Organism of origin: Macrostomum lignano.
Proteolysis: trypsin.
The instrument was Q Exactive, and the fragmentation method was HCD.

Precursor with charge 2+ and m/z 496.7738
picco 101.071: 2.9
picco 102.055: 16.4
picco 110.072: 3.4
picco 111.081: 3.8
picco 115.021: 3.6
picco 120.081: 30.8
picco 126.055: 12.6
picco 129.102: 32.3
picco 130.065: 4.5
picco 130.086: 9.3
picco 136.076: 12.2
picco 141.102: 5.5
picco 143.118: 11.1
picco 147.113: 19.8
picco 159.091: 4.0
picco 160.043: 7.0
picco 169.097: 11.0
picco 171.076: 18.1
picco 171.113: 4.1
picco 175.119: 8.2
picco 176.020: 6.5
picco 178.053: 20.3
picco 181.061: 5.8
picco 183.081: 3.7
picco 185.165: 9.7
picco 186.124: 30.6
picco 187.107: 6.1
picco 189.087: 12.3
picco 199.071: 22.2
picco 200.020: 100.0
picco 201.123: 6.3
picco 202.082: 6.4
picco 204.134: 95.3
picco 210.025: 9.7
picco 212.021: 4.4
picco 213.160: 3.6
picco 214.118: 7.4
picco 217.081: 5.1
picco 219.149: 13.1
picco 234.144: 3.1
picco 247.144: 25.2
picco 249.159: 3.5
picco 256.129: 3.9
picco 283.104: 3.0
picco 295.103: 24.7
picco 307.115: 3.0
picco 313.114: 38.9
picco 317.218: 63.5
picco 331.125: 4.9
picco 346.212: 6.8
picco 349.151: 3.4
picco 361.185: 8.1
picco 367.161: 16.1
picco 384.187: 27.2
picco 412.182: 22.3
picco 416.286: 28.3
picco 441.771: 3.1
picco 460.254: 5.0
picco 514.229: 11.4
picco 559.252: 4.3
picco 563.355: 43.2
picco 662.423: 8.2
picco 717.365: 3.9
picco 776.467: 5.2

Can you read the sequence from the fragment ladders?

Charge 2+ and m/z 496.7738 put the neutral mass of the precursor at 991.533 Da.

y ladder (C-terminus first), start = water + proton (19.018):
y1 147.113: +128.095 = K
y2 204.134: +57.021 = G
y3 317.218: +113.084 = L/I
y4 416.286: +99.068 = V
y5 563.355: +147.069 = F
y6 662.423: +99.068 = V
y7 776.467: +114.044 = N
Between the last y ion and the whole peptide (MH+): 216.07 = a gap consistent with D + T, or E + S

b series, N-terminal residue first, counted from a proton (1.007):
b2 217.081: +216.074 = a gap consistent with D + T, or E + S
b3 331.125: +114.044 = N

Combined: {216.074}NVFVLGK. These steps give only the mass of each gap. Mass does not tell L from I, so L stands for either.

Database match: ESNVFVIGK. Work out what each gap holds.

216.074: ES, 216.075 by calculation
Calculated mass 991.534 Da; observed 991.533 Da.

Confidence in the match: near certain, 99%
Peak labels:
102.055 a1
120.081 immonium F
129.102 y1-18
130.086 y1-17
143.118 IG-28 internal
147.113 y1
171.113 IG internal
185.165 VI-28 internal
186.124 y2-18
187.107 y2-17
189.087 a2
199.071 b2-18
202.082 SN internal
204.134 y2
213.160 VI internal
214.118 NV internal
217.081 b2
219.149 VF-28 internal
247.144 VF internal
313.114 b3-18
317.218 y3
331.125 b3
346.212 VFV internal
361.185 NVF internal
412.182 b4-18
416.286 y4
460.254 NVFV internal
559.252 b5-18
563.355 y5
662.423 y6
776.467 y7